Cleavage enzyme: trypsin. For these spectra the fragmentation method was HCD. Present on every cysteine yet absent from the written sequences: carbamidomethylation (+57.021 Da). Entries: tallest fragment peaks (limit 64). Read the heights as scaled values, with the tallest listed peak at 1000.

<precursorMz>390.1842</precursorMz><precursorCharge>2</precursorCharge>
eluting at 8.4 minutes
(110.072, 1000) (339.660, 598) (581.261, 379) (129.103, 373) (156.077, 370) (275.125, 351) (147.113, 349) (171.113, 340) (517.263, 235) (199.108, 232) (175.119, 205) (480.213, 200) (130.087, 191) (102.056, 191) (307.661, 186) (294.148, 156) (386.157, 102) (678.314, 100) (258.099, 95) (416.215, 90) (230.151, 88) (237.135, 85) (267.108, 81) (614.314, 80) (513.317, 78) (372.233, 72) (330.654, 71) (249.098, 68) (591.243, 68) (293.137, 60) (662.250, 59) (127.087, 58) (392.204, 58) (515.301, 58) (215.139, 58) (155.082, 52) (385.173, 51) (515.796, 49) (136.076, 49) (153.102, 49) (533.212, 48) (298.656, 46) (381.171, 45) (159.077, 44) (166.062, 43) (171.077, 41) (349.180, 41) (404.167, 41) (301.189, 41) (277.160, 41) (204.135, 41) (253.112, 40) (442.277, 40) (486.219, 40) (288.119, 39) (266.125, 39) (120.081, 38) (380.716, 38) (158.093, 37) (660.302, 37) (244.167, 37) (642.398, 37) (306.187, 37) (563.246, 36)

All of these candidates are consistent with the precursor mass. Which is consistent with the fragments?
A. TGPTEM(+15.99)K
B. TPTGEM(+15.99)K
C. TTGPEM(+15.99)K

B; TPTGEM(+15.99)K.

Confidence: 99%
Ion assignments: 102.056 immonium E | 129.103 y1-H2O | 130.087 y1-NH3 | 147.113 y1 | 171.113 a2 | 199.108 b2 | 230.151 y2-CH4SO | 288.119 TGE internal | 294.148 y2 | 307.661 y6-CH4SO++ | 330.654 y6-H2O++ | 339.660 y6++ | 385.173 PTGE internal | 416.215 y4-CH4SO | 480.213 y4 | 486.219 b5 | 517.263 y5-CH4SO | 563.246 y5-H2O | 581.261 y5 | 614.314 y6-CH4SO | 660.302 y6-H2O | 678.314 y6